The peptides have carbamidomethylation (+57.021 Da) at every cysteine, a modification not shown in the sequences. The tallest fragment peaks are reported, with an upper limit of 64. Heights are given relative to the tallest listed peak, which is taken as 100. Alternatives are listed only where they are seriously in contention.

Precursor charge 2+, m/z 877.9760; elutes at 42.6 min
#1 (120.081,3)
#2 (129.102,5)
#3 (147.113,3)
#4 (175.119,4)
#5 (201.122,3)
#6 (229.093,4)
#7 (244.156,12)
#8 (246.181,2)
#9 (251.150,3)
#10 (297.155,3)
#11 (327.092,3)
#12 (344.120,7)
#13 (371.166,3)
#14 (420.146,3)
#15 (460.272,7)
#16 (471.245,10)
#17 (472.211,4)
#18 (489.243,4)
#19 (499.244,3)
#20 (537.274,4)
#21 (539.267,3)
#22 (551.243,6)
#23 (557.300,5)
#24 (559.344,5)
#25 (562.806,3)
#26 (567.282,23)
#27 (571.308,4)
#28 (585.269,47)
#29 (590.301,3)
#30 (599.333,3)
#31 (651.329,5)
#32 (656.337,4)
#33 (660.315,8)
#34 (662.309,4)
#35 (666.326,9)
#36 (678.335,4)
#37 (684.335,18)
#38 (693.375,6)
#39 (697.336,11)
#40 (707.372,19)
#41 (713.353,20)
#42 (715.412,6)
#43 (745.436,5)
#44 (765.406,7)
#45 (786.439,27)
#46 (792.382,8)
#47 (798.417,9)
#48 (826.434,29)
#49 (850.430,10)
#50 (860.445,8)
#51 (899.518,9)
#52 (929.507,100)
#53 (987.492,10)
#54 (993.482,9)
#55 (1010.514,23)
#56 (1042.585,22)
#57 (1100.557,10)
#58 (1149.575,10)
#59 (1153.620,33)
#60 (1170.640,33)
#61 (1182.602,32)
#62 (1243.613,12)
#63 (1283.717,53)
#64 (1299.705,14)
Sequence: NNDKIQLPSWVDVVK
Probability: 0.99
PTMs: none
Source protein: Small ribosomal subunit protein eS19 (PPAR00522_LOCUS6168, A0A7S0UYS0)
Position in protein: 27-41
Precursor neutral mass: 1753.937 Da
Explained peaks: 929.507: y8 | 1283.717: y11 | 1170.640: y10 | 1153.620: y10-NH3 | 826.434: b7 | 567.282: b5-H2O | 1010.514: b9 | 1042.585: y9 | 713.353: b6 | 684.335: int(PSWVDV) | 697.336: b12-NH3++ | 993.482: b9-NH3 | 460.272: y4 | 344.120: b3 | 129.102: y1-H2O | 745.436: y6 | 559.344: y5 | 229.093: b2 | 472.211: b4 | 590.301: b10-NH3++ | 371.166: int(PSW) | 147.113: y1 | 327.092: b3-NH3 | 246.181: y2

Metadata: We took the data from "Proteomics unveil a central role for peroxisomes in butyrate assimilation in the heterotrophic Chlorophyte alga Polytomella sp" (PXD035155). Source species: Polytomella sp. SAG 198.80. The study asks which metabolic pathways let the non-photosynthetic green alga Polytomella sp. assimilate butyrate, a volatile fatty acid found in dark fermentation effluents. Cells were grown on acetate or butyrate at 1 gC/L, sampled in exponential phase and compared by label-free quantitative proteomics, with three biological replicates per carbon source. The sample: strain: SAG 198.80; material: cells; medium: HBP medium with butyrate (1 gC/L); time: exponential growth phase. Protease for the digest: trypsin. Tandem mass spectra were obtained on Q Exactive HF.